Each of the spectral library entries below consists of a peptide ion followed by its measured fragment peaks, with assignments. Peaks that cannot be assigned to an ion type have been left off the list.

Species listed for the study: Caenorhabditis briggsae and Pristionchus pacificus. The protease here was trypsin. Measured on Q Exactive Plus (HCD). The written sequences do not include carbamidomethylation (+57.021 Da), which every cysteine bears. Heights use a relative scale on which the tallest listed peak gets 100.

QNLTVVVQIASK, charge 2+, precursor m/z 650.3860
101.071/19% (a1)
129.103/17% (y1-18)
130.086/6% (y1-17)
147.113/18% (y1)
171.149/48% (int(VV-28))
173.129/16% (int(TV-28))
183.113/4% (int(TV-18))
187.144/7% (int(LT-28))
197.128/6% (int(LT-18))
199.145/23% (int(VV))
200.140/4% (int(NL-28))
201.124/15% (int(TV))
215.139/12% (int(LT))
225.099/17% (b2-18)
226.082/18% (b2-17)
228.134/10% (int(NL))
234.145/18% (y2)
243.109/47% (b2)
305.181/17% (y3)
338.182/11% (b3-18)
339.164/15% (b3-17)
356.192/20% (b3)
418.266/10% (y4)
439.231/7% (b4-18)
440.213/26% (b4-17)
457.240/4% (b4)
538.297/5% (b5-18)
539.282/8% (b5-17)
546.327/14% (y5)
637.373/4% (b6-18)
638.353/6% (b6-17)
641.381/100% (precursor-18^2)
645.393/33% (y6)
736.431/4% (b7-18)
744.462/64% (y7)
843.532/40% (y8)
864.489/4% (b8-18)
944.576/47% (y9)
1057.666/24% (y10)
Conf.: 99%

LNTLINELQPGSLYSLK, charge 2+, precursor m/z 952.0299
136.076/3% (Y immonium)
147.113/5% (y1)
183.113/2% (int(SL-18))
187.145/3% (int(TL-28))
198.088/1% (int(NT-18))
200.140/2% (a2)
201.124/2% (int(SL))
211.108/2% (b2-17)
215.139/6% (int(TL))
216.098/4% (int(NT))
227.175/2% (int(LI))
228.134/17% (b2)
244.092/3% (int(NE))
260.197/3% (y2)
301.189/3% (a3)
311.172/20% (b3-18)
328.224/3% (int(TLI))
329.182/39% (b3)
339.167/2% (int(INE-18))
341.218/3% (int(LIN))
347.229/10% (y3)
357.177/7% (int(INE))
414.272/5% (a4)
424.256/20% (b4-18)
425.245/6% (b4-17)
442.267/27% (b4)
470.262/4% (int(LINE))
485.236/2% (int(NELQ))
518.261/2% (int(PGSLY))
527.357/4% (a5)
537.343/5% (b5-18)
555.352/7% (b5)
605.294/2% (int(PGSLYS))
623.382/4% (y5)
652.372/4% (b6-17)
669.393/2% (b6)
710.412/2% (y6)
767.431/4% (y7)
780.430/4% (b7-18)
781.413/9% (b7-17)
798.438/6% (b7)
846.472/3% (y8-18)
864.484/100% (y8)
893.507/2% (b8-18)
894.499/7% (b8-17)
911.521/4% (b8)
943.024/2% (precursor-18^2)
943.515/3% (precursor-17^2)
974.528/4% (y9-18)
975.518/15% (y9-17)
992.542/18% (y9)
1021.561/2% (b9-18)
1022.561/6% (b9-17)
1039.585/4% (b9)
1105.628/22% (y10)
1234.671/11% (y11)
1331.693/4% (y12-17)
1348.713/40% (y12)
1444.765/2% (y13-17)
1461.799/21% (y13)
1574.895/4% (y14)
1675.926/2% (y15)
Conf.: 99%

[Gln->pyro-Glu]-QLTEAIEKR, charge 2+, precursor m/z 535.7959
74.061/53% (T immonium)
84.045/16% (a1)
84.082/19% (K-17 immonium)
86.097/100% (L/I immonium)
101.072/8% (Q immonium)
102.056/37% (E immonium)
175.119/40% (y1)
197.129/36% (a2)
207.112/6% (b2-18)
225.123/27% (b2)
298.177/5% (a3)
302.135/21% (int(TEA))
303.214/70% (y2)
308.162/16% (b3-18)
308.693/17% (y5^2)
326.171/43% (b3)
364.210/22% (y6-18^2)
373.212/20% (y6^2)
414.731/6% (y7-18^2)
423.739/53% (y7^2)
432.257/50% (y3)
437.204/26% (b4-18)
455.214/29% (b4)
508.245/11% (b5-18)
526.251/31% (b5)
526.790/26% (precursor-18^2)
545.342/45% (y4)
616.378/72% (y5)
639.331/6% (b6)
745.422/30% (y6)
846.469/12% (y7)
Conf.: 99%

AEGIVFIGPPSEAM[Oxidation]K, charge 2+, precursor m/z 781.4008
120.081/10% (F immonium)
129.103/18% (y1-18)
130.087/4% (y1-17)
143.118/11% (int(GI-28))
147.113/6% (y1)
155.082/2% (int(GP))
171.113/6% (int(GI))
173.092/4% (a2)
185.165/3% (int(IV-28))
187.072/3% (int(EG))
201.087/16% (b2)
213.160/3% (int(IV))
219.149/3% (int(VF-28))
247.144/6% (int(VF))
258.109/41% (b3)
270.182/9% (int(GIV))
282.146/2% (int(PPS))
294.148/4% (y2)
300.156/6% (int(EGI))
343.198/41% (a4)
360.228/4% (int(IVF))
365.184/5% (y3)
371.193/31% (b4)
388.188/2% (y7^2)
399.226/4% (int(EGIV))
417.250/7% (int(GIVF))
442.267/15% (a5)
470.261/16% (b5)
473.239/6% (y9^2)
589.337/10% (a6)
596.305/3% (y11^2)
599.321/3% (b6-18)
617.330/20% (b6)
678.312/5% (y6)
702.419/6% (a7)
711.368/10% (y7-64)
730.416/6% (b7)
757.357/3% (y7-18)
768.389/24% (y8-64)
772.396/3% (precursor-18^2)
775.366/60% (y7)
787.437/5% (b8)
814.376/3% (y8-18)
832.387/100% (y8)
881.475/7% (y9-64)
945.472/34% (y9)
1028.543/12% (y10-64)
1092.540/49% (y10)
1127.615/8% (y11-64)
1191.609/29% (y11)
Conf.: 98%